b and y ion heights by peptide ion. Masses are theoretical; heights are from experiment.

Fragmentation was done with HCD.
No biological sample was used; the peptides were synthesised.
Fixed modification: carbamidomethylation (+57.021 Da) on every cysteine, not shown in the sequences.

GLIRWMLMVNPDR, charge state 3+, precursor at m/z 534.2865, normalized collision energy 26
171.11	3	b2
175.12	12	y1
194.10	7	y3++
251.12	5	y4++
300.66	9	y5++
366.18	6	y6++
379.21	11	b6++
387.20	63	y3
422.72	1	y7++
435.75	13	b7++
440.30	4	b4
501.24	100	y4
550.81	4	b9++
600.31	84	y5
607.83	1	b10++
626.38	6	b5
659.33	10	y10++
715.87	35	y11++
731.35	54	y6
757.42	41	b6
844.43	15	y7
870.50	68	b7
1001.54	63	b8
1100.61	9	b9
1214.65	3	b10

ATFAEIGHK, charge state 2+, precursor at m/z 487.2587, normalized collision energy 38
147.11	26	y1
173.09	27	b2
284.17	42	y2
320.16	10	b3
341.19	58	y3
391.20	12	b4
401.22	6	y7++
454.28	46	y4
583.32	43	y5
654.36	100	y6
801.43	50	y7

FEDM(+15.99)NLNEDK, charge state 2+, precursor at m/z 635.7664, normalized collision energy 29
147.11	14	y1
262.14	31	y2
277.12	56	b2
391.18	14	y3
392.15	22	b3
440.20	3	y7++
497.71	7	y8++
505.23	48	y4
539.18	6	b4
562.23	3	y9++
618.31	15	y5
653.22	5	b5
732.35	34	y6
766.31	5	b6
879.39	20	y7
994.41	100	y8
1009.39	1	b8
1123.46	26	y9

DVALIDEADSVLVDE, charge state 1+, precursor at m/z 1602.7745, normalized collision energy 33
215.10	19	b2
263.09	2	y2
286.14	89	b3
399.22	100	b4
512.31	33	b5
627.33	9	b6
756.38	16	b7
827.41	14	b8
942.44	4	b9
1029.47	7	b10

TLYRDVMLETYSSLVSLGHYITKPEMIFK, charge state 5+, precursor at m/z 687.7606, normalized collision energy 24
147.11	16	y1
215.14	49	b2
294.18	9	y2
374.70	13	b6++
440.22	20	b7++
496.77	32	b8++
497.28	22	y8++
561.29	50	b9++
588.32	32	y15+++
611.81	32	b10++
626.02	12	y16+++
635.35	29	y10++
655.03	34	y17+++
684.04	68	y18+++
732.39	37	y12++
738.39	85	y19+++
748.40	51	b6
772.08	90	y20+++
788.93	16	y13++
815.09	45	y21+++
832.45	60	y14++
852.79	17	y22+++
879.44	100	b7
881.98	47	y15++
992.52	22	b8
993.54	16	y8
1121.57	23	b9

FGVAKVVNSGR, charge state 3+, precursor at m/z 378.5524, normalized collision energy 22
160.09	1	y3++
175.12	1	y1
205.10	10	b2
217.11	1	y4++
232.14	1	y2
266.65	1	y5++
301.69	1	b6++
304.17	2	b3
319.17	4	y3
351.22	1	b7++
375.20	1	b4
380.23	9	y7++
415.75	27	y8++
433.22	11	y4
465.28	26	y9++
493.79	100	y10++
503.30	1	b5
532.28	13	y5
602.37	3	b6
631.35	14	y6
701.43	1	b7
759.45	2	y7
830.48	2	y8

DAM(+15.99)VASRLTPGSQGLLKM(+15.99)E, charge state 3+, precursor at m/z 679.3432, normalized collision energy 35
148.06	78	y1
187.07	35	b2
212.10	7	y3++
295.10	52	y2
334.11	100	b3
374.18	19	b7++
423.19	50	y3
430.72	7	b8++
433.18	9	b4
536.27	33	y4
538.28	34	y10++
706.38	26	y6
747.35	17	b7
766.91	15	y14++
802.43	26	y15++
851.96	19	y16++
860.43	17	b8
921.47	10	y8
925.48	17	y17++
961.48	40	b9
1075.55	32	y10

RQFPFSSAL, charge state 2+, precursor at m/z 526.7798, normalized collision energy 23
132.10	55	y1
203.14	52	y2
265.15	18	b4++
285.17	7	b2
290.17	14	y3
338.68	28	b5++
377.20	11	y4
382.20	14	b6++
425.71	14	b7++
432.24	49	b3
461.23	26	b8++
524.27	2	y5
529.29	3	b4
621.32	24	y6
676.36	47	b5
763.39	43	b6
768.39	4	y7
850.42	83	b7
921.46	100	b8

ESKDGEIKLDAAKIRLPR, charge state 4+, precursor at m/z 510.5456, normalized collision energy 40
175.12	12	y1
217.08	1	b2
271.18	2	y4++
272.17	8	y2
327.72	1	y5++
345.18	1	b3
385.26	7	y3
391.77	3	y6++
427.29	7	y7++
427.61	5	y11+++
460.20	1	b4
462.81	83	y8++
465.30	2	y12+++
517.23	3	b5
520.32	70	y9++
527.33	5	y14+++
541.36	3	y4
565.67	8	y15+++
576.86	100	y10++
608.37	1	y16+++
640.91	39	y11++
646.27	3	b6
654.44	1	y5
697.45	8	y12++
759.35	1	b7
761.98	1	y13++
782.54	1	y6
790.49	4	y14++
848.00	3	y15++
853.57	1	y7
924.61	1	y8
1039.64	1	y9
1152.72	1	y10

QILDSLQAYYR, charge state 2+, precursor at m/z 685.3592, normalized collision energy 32
175.12	19	y1
242.15	36	b2
338.18	11	y2
350.67	1	y5++
355.23	6	b3
470.26	1	b4
501.25	22	y3
557.29	2	b5
564.79	1	y9++
572.28	44	y4
670.38	1	b6
700.34	54	y5
813.43	25	y6
900.46	64	y7
1015.48	71	y8
1128.57	100	y9
1241.65	4	y10

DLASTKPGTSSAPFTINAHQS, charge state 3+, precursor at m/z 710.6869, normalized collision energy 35
106.05	11	y1
186.09	3	y3++
229.12	100	b2
234.11	10	y2
300.16	29	b3
371.17	38	y3
387.19	5	b4
436.23	6	b9++
442.20	13	y4
507.75	23	y9++
556.25	26	y5
616.33	5	b6
669.33	18	y6
731.36	4	b15++
770.38	33	y7
871.45	7	b9
917.45	25	y8
1014.50	27	y9
1116.55	10	b12

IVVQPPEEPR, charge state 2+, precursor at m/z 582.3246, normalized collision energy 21
175.12	1	y1
213.16	27	b2
272.17	4	y2
312.23	13	b3
314.16	2	y5++
362.68	19	y6++
401.21	1	y3
426.71	8	y7++
440.29	31	b4
476.25	25	y8++
525.78	2	y9++
530.26	1	y4
537.34	2	b5
627.31	4	y5
724.36	100	y6
852.42	16	y7
892.48	2	b8
951.49	16	y8
1050.56	1	y9

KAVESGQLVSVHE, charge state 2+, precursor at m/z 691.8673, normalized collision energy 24
200.14	12	b2
285.12	100	y2
299.21	16	b3
384.19	13	y3
407.23	2	b8++
428.25	13	b4
456.76	2	b9++
471.22	44	y4
500.28	6	b10++
515.28	9	b5
570.29	14	y5
572.30	4	b6
592.30	4	y11++
618.34	95	b12++
683.37	79	y6
700.36	10	b7
811.43	3	y7
813.45	13	b8
868.45	14	y8
912.51	37	b9
955.48	27	y9
999.55	12	b10
1084.53	21	y10
1098.62	49	b11
1183.60	21	y11
1254.63	18	y12